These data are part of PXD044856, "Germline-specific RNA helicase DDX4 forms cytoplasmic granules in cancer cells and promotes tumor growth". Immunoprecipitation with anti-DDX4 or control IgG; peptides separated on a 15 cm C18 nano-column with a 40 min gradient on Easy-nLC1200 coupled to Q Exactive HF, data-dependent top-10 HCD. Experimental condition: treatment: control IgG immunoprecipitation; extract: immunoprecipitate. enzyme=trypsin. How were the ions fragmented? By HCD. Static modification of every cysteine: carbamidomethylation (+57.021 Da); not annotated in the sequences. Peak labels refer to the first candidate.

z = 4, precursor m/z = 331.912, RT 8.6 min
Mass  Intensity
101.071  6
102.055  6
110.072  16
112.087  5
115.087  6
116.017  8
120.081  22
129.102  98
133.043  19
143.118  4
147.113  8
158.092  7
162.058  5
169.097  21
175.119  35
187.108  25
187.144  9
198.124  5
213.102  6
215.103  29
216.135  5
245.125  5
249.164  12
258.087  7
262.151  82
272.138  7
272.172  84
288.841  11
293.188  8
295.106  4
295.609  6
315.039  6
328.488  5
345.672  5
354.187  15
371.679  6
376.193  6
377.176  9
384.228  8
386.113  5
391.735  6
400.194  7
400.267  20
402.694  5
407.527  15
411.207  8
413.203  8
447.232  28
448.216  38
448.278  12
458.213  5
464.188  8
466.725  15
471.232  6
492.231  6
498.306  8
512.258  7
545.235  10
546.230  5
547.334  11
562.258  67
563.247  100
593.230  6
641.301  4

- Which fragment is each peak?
  175.12 (y(1)), 272.17 (y(2)), 400.27 (y(3)), 547.33 (y(4)), 354.19 (y(5)^2), 411.21 (y(6)^2), 413.20 (y(9)^3), 216.14 (b(2)), 158.09 (y(1)-NH3), 345.67 (y(5)-NH3^2), 402.69 (y(6)-NH3^2), 466.73 (y(7)-NH3^2), 198.12 (b(2)-H2O), 101.07 (Imm-Q), 112.09 (Imm-R-NH3), 120.08 (Imm-F), 133.04 (Imm-C(cam))

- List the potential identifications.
  SKCQNCFKPR [confident, 99%]